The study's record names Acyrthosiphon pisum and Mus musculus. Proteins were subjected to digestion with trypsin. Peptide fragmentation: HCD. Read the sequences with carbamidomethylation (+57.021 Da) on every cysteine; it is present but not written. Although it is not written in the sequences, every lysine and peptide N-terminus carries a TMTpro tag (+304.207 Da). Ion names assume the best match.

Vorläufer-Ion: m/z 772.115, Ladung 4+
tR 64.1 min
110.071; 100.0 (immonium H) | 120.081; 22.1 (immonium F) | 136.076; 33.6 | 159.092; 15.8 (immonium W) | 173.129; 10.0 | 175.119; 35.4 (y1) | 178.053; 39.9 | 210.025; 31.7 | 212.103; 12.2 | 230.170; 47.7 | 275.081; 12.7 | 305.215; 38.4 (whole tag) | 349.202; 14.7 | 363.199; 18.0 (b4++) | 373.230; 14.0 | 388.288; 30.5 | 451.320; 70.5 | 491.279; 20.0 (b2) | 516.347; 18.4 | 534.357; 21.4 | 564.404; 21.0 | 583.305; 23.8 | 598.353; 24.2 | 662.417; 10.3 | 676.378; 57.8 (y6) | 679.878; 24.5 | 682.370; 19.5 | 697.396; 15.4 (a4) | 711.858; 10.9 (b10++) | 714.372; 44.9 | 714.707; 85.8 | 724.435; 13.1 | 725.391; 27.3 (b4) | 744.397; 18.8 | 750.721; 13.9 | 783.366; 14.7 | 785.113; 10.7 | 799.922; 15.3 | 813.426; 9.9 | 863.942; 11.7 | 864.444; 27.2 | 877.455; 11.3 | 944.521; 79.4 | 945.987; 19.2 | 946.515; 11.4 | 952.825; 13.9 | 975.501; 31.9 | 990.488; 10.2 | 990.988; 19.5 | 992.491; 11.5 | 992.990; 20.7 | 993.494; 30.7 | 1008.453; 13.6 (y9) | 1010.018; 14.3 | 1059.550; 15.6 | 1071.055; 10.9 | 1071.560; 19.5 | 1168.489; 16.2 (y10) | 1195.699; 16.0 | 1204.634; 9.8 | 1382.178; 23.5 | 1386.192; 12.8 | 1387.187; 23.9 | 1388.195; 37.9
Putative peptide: EGPHPAWSQQVTSAHCGCDPSGLFR
ID confidence: probable
Mods: only the fixed ones; Chemical formula: C126[13C]7H198N38[15N]2O41S2; Explained intensity: 25%; Bond coverage: 7 of 24; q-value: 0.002; Protein match: Tensin-1 (Tns1, E9Q0S6); Protein's organism: Mus musculus; Order taken from the database: E1-G2, P3-H4, P5-Q10, V11-H15, G17-D19, P20-F24